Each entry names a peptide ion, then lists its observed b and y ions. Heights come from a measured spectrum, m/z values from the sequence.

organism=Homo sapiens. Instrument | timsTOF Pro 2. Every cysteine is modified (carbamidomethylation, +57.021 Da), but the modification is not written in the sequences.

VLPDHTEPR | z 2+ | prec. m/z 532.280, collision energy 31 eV
272.172 460 y2+
502.262 999 y4+
562.298 970 b5+
639.321 992 y5+
754.348 460 y6+
851.401 656 y7+

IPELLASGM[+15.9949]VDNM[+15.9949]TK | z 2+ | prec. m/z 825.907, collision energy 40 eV
340.187 703 b3+
453.271 654 b4+
566.355 549 b5+
624.266 77 y5+
637.392 591 b6+
723.334 999 y6+
724.424 549 b7+
1014.423 535 y9+
1027.549 703 b10+
1085.460 366 y10+
1403.655 520 b13+
1440.671 295 y13+

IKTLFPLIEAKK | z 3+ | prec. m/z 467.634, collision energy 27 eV
346.245 433 y3+
399.758 999 y7++
456.318 612 b4+
475.287 524 y4+
580.358 445 y10++
588.372 404 y5+
603.386 100 b5+
701.456 212 y6+
798.508 508 y7+
813.523 300 b7+
945.577 308 y8+
1058.661 520 y9+

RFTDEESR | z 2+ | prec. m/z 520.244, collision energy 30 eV
262.151 263 y2+
391.194 267 y3+
405.224 118 b3+
520.236 616 y4+
520.251 999 b4+
635.263 375 y5+
649.294 192 b5+
736.311 292 y6+
778.337 167 b6+
865.369 20 b7+
883.379 222 y7+

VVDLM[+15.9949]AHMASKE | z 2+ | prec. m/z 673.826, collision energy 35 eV
276.155 427 y2+
314.171 266 b3+
363.187 999 y3+
427.255 323 b4+
434.225 435 y4+
565.265 461 y5+
574.291 269 b5+
645.328 389 b6+
702.324 464 y6+
773.361 472 y7+
782.387 467 b7+
913.427 218 b8+
920.396 303 y8+
984.464 326 b9+
1033.480 375 y9+
1071.496 189 b10+
1148.507 395 y10+
1247.576 364 y11+

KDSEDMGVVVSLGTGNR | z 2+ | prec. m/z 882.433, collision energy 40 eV
617.337 590 y6+
704.369 804 y7+
706.271 630 b6+
803.437 603 y8+
902.505 302 y9+
961.430 657 b9+
1058.595 999 y11+
1520.737 738 y15+

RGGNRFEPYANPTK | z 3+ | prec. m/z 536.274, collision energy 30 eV
345.213 488 y3+
409.207 440 b7++
459.256 285 y4+
539.265 813 b9++
574.783 346 b10++
631.805 999 b11++
693.357 264 y6+
730.855 440 b13++
790.409 293 y7+
1066.520 213 y9+

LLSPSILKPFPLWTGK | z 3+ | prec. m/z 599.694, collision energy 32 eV
491.261 656 y4+
693.911 999 y12++
701.398 111 y6+
742.437 502 y13++
842.495 824 y15++
945.519 428 y8+

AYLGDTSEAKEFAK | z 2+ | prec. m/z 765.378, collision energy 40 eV
235.108 725 b2+
348.192 910 b3+
405.213 999 b4+
520.240 800 b5+
622.356 821 y5+
693.393 972 y6+
822.436 575 y7+
837.362 424 b8+
909.468 630 y8+
1010.515 506 y9+
1125.542 534 y10+
1182.564 130 y11+
1295.648 424 y12+

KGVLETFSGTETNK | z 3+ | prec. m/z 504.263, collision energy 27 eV
362.203 758 y3+
398.276 627 b4+
431.737 777 b8++
491.246 999 y4+
527.319 934 b5+
592.294 999 y5+
628.366 464 b6+
649.315 738 y6+
736.347 496 y7+
775.435 91 b7+
862.467 927 b8+
883.416 614 y8+